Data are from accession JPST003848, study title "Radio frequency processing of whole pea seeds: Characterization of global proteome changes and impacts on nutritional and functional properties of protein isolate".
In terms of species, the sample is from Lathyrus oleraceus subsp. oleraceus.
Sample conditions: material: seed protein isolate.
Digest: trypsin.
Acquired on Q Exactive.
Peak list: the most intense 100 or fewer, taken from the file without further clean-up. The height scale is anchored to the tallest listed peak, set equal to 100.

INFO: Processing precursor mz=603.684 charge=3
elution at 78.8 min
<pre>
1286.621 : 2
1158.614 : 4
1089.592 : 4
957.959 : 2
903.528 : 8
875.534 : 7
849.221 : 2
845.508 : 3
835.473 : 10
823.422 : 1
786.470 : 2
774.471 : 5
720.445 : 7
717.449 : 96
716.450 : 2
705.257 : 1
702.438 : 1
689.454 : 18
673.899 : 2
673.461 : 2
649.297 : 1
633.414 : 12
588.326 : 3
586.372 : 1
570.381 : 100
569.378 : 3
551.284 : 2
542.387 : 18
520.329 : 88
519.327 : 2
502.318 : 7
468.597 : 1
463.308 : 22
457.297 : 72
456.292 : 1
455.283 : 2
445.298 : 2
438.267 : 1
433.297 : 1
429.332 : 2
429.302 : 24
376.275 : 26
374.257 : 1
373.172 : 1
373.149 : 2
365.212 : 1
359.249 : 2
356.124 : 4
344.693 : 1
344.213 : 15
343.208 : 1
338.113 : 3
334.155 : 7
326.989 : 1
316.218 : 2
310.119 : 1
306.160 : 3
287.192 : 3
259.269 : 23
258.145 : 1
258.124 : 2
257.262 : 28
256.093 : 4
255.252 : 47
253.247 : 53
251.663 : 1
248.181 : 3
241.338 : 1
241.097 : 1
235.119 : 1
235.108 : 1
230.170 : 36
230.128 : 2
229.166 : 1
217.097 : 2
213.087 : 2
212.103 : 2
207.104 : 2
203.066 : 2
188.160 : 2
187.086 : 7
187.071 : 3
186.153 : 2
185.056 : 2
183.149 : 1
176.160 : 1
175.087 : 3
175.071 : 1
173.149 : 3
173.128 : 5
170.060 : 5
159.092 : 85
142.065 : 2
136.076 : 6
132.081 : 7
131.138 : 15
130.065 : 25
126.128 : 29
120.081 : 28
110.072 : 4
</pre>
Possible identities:
1. [TMT6plex]-GGLIFWADSLGSK[TMT6plex] [likely]
2. [TMT6plex]-GGIIFWADSLGSK[TMT6plex] [unlikely]
Mass alone cannot separate the I and L versions.
Peak identities (first sequence):
120.081	Imm-F
126.128	reporter
131.138	reporter
159.092	Imm-W
175.071	internal DS-CO
185.056	internal DS-H2O
187.071	internal AD
203.066	internal DS
230.128	internal WA-CO
230.170	cleaved tag
251.663	y(3)-H2O++
258.124	internal WA
258.145	internal SLG
287.192	b(1)
306.160	internal FW-CO
316.218	a(2)
334.155	internal FW
344.213	b(2)
359.249	y(1)-NH3
373.149	internal WAD
373.172	internal DSLG
376.275	y(1)
429.302	a(3)
445.298	y(2)-H2O
457.297	b(3)
463.308	y(2)
502.318	y(3)-H2O
520.329	y(3)
542.387	a(4)
570.381	b(4)
633.414	y(4)
689.454	a(5)
702.438	y(5)-H2O
717.449	b(5)
720.445	y(5)
835.473	y(6)
875.534	a(6)
903.528	b(6)
1089.592	b(8)
1158.614	b(9)-H2O